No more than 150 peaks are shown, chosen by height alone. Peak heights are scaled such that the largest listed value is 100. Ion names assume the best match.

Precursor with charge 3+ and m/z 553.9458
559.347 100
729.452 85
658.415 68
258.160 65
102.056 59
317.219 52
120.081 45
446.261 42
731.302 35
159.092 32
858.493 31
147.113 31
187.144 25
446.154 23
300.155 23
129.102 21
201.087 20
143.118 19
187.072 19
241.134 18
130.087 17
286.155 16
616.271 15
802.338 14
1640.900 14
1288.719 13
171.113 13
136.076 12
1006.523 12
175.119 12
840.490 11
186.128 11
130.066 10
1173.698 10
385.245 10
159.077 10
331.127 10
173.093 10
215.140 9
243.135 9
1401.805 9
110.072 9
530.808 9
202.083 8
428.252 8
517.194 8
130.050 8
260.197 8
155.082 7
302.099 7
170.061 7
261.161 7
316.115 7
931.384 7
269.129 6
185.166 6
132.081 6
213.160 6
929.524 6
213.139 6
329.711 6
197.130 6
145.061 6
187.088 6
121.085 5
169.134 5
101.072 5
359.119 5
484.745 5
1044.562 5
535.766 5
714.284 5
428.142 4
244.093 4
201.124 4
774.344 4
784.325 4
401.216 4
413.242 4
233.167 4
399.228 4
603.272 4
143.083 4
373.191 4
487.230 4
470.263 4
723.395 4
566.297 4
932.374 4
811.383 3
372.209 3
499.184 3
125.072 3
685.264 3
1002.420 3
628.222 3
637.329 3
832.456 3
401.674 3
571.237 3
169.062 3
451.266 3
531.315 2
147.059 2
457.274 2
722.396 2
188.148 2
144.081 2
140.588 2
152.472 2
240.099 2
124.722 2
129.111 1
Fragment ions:
102.056 Imm-E
129.102 y1-18
130.087 y1-17
143.118 internal AV-28
145.061 internal SG
147.113 y1
159.077 internal GE-28
159.092 Imm-W
169.062 internal GE-18
171.113 internal AV
173.093 internal AE-28
185.166 internal VL-28
187.072 internal GE
201.087 internal AE
202.083 internal SGG
213.160 internal VL
215.140 internal LE-28
243.135 internal LE
244.093 internal GGE
258.160 a2
260.197 y2
286.155 b2
300.155 internal EAV
302.099 internal GED
316.115 internal EDA
317.219 y3
329.711 y6^2+
331.127 internal SGGE
359.119 internal GGED
373.191 b3
413.242 internal EAVL
428.252 y4-18
446.261 y4
487.230 b5
559.347 y5
616.271 b6
658.415 y6
729.452 y7
731.302 b7
774.344 a8
784.325 b8-18
802.338 b8
840.490 y8-18
858.493 y8
929.524 y9
931.384 b9
1002.420 b10
1044.562 y10
Candidate: WVSGGEDAEAVLEGLK, 0.99
Modifications: none
Share of listed intensity explained: 68%
Backbone bonds with an ion: 13 of 15
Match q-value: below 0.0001
Species: Bacillus subtilis
Neutral mass: 1658.816 Da

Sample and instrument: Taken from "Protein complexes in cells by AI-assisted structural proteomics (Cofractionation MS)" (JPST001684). The biological material was derived from Bacillus subtilis subsp. subtilis str. 168. Conditions of this sample: strain: 168. Digestion enzyme: trypsin. Acquired on Q Exactive.